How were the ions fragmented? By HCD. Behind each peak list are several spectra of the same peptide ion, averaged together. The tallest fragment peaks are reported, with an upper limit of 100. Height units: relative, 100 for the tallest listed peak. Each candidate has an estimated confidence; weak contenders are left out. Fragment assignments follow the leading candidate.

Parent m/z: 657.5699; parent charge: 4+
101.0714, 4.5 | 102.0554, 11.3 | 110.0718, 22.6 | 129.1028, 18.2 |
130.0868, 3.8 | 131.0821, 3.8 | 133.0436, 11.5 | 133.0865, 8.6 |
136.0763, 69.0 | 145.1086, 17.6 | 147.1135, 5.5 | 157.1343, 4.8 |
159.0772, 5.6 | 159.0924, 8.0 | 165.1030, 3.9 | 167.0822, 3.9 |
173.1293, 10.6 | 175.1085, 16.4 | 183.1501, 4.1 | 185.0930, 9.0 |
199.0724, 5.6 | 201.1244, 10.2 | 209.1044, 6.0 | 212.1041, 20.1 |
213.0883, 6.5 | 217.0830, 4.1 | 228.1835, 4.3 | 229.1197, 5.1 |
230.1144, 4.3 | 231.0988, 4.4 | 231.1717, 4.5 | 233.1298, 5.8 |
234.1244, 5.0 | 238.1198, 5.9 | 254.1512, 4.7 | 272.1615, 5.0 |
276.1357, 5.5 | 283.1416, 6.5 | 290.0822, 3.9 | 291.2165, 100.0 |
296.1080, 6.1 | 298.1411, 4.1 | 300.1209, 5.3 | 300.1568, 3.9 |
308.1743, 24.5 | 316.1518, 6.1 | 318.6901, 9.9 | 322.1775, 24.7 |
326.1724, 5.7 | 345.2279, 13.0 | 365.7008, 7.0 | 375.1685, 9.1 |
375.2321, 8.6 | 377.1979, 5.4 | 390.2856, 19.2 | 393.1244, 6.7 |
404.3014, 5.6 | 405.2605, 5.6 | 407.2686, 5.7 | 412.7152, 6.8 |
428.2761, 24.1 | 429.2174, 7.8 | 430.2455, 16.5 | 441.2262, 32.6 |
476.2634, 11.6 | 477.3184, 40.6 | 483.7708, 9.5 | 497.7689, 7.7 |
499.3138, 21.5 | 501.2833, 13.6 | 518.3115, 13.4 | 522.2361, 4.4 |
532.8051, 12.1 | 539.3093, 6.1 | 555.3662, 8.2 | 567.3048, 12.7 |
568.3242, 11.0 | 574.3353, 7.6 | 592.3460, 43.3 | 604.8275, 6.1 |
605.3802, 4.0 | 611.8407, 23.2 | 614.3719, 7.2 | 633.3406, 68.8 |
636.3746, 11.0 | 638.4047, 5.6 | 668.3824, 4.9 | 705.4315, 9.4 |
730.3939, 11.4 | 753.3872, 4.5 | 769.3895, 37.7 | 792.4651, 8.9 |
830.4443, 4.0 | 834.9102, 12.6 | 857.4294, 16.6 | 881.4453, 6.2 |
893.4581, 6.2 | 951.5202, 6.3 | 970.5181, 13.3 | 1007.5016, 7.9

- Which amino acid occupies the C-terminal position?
  K (lysine).

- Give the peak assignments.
  y1 291.2165
imm Y 136.0763
b4 633.3406
y4 592.3460
y3 477.3184
b1 308.1743
y2 390.2856
whole tag 145.1086
b3 518.3115
imm C(cam) 133.0436
b5 730.3939
imm E 102.0554
y5 705.4315
int. PYN 375.1685
y6 792.4651
b7 1007.5016
y4-H2O 574.3353
b6 893.4581
int. SID 316.1518
int. PID 326.1724
imm Q 101.0714
int. PYNF 522.2361
int. SID-H2O 298.1411

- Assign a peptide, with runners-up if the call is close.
  #1 (itraq4)-YPIDPYNFQTEC(cam)YSIDSVK(itraq4)	0.99

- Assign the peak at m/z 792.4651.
  m/z 792.4651 is identified as y6, representing the last 6 residues (SIDSVK), charge 1+.

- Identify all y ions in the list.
  y1, y2, y3, y4, y5 and y6.